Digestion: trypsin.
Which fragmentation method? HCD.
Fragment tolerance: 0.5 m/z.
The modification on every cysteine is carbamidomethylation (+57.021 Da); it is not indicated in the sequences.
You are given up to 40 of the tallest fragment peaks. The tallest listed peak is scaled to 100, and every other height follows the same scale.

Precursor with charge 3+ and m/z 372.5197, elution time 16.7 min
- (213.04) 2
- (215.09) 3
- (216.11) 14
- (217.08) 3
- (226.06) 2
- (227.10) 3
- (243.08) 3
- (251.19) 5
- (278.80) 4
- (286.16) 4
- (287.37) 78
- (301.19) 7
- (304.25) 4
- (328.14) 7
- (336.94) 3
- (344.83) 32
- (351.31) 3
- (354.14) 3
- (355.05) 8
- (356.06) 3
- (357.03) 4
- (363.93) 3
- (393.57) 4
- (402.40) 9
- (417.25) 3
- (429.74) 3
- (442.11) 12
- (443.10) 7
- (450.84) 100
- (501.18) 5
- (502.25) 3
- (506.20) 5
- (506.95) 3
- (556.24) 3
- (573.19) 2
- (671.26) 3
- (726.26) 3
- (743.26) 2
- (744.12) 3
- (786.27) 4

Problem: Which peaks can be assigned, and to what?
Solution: y2 +ER at 304.25, y4^2 +IR at 287.37, y5^2 +D at 344.83, y6^2 +D at 402.40, y7^2 +P at 450.84, b2 +SQ at 216.11, y2-H2O at 286.16

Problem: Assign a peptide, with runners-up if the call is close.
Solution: SQPDDIRER (prob. 0.99)

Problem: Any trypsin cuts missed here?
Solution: 1 missed, following R7.

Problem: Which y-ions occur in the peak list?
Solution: y2, y4, y5, y6 and y7.

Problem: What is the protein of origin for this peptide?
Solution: Uncharacterized protein YitL (yitL, O06747), residues 258 to 266.